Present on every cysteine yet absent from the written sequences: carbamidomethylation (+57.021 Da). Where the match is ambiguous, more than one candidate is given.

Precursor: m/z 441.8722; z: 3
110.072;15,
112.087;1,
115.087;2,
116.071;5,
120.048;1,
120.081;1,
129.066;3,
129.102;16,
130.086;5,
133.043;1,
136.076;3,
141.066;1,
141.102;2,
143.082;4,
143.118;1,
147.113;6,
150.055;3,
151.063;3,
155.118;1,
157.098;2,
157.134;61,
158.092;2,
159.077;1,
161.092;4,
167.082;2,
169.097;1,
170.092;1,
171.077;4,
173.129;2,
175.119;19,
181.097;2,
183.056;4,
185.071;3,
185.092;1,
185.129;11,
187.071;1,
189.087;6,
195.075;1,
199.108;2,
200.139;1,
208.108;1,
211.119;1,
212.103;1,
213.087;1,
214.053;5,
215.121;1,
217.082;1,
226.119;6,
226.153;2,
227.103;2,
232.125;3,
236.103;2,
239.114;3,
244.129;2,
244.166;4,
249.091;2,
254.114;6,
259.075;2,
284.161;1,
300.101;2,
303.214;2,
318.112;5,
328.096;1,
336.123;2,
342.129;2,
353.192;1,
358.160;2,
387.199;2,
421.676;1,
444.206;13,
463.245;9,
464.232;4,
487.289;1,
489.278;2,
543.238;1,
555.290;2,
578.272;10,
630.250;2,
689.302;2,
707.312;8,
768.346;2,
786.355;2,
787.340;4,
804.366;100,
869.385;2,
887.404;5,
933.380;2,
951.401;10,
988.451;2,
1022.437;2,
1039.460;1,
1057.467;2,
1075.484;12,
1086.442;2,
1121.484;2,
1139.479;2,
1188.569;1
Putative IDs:
1) ALSTM[Oxidation]PEDCKR: very strong, 99%
Modifications: oxidation on M5
Elemental formula: C52H90N16O20S2
Intensity explained: 63%
Matched peaks:
175.119  y1
303.214  y2
463.245  y3
232.125  y3^2
578.272  y4
707.312  y5
804.366  y6
951.401  y7
1139.479  y9
185.129  b2
158.092  y1-NH3
689.302  y5-H2O
786.355  y6-H2O
787.340  y6-NH3
887.404  y7-CH4SO
988.451  y8-CH4SO
1075.484  y9-CH4SO
1188.569  y10-CH4SO
157.134  a2
244.166  a3
161.092  int ST-CO
171.077  int ST-H2O
189.087  int ST
199.108  int PE-CO
227.103  int PE
249.091  int TM[Oxidation]
318.112  int STM[Oxidation]-H2O
336.123  int STM[Oxidation]
342.129  int PED
630.250  int PEDCK
112.087  immonium R-NH3
133.043  immonium C(cam)

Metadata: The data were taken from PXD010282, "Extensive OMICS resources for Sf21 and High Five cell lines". The study's record names Spodoptera frugiperda and Trichoplusia ni. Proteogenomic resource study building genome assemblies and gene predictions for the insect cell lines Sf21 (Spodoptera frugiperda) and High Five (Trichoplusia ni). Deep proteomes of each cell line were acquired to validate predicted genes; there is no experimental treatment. Sample conditions: strain: Sf21; material: cells; extract: tryptic peptides, high pH reversed-phase prefractionated; method: MaxQuant Andromeda peak list, HCD FTMS. Protein digestion was performed with trypsin. Multiply charged fragments may be listed at their singly charged m/z, since the data were charge-deconvoluted.